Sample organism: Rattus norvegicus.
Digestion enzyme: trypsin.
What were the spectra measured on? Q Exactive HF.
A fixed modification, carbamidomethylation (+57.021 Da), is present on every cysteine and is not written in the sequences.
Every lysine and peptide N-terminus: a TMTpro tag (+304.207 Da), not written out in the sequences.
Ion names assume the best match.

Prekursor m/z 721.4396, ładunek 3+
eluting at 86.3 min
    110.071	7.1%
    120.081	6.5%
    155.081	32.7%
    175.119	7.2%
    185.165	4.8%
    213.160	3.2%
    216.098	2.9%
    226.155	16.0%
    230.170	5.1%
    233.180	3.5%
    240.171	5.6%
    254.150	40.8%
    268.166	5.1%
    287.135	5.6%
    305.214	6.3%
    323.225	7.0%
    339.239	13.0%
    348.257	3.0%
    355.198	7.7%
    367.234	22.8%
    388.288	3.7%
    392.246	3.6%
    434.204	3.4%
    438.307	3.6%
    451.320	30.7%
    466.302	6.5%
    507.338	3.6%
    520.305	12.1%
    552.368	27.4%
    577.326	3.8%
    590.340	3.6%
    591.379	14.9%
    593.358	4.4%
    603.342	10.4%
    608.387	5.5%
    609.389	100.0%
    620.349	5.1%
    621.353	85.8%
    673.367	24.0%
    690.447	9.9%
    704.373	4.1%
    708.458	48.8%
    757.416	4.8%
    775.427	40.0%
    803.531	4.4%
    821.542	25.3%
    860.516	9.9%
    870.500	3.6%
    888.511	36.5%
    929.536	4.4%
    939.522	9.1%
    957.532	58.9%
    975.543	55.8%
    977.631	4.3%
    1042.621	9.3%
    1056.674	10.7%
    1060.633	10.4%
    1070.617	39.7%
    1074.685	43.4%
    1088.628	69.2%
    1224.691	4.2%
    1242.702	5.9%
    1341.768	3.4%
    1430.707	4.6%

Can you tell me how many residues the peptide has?
16 residues long.

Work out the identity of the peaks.
y_1 451.320, y_2 552.368, y_3 609.389, y_4 708.458, y_5 821.542, y_7 977.631, y_8 1074.685, b_1 392.246, b_2 520.305, b_3 621.353, b_5 775.427, b_6 888.511, b_7 975.543, b_8 1088.628, b_10 1242.702, b_11 1341.768, y_3-H2O 591.379, y_4-H2O 690.447, y_5-H2O 803.531, y_8-H2O 1056.674, b_3-H2O 603.342, b_5-H2O 757.416, b_6-H2O 870.500, b_7-H2O 957.532, b_8-H2O 1070.617, b_10-H2O 1224.691, a_3 593.358, a_6 860.516, a_8 1060.633, PG internal 155.081, VL-CO internal 185.165, VL internal 213.160, PGV internal 254.150, PGI internal 268.166, PGIS internal 355.198, LPGV internal 367.234, PGVLV internal 466.302, intact tag 305.214

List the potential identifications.
SQTPGISLPGVLVGTK, probability 99%

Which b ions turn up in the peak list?
b1, b2, b3, b5, b6, b7, b8, b10 and b11.

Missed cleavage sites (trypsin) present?
No missed sites.

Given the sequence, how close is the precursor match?
That is an error of +0.1 ppm, since the calculated m/z is 721.4395.

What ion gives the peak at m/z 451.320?
The identity of the m/z 451.320 peak is y_1: the last residue (K), charge 1+.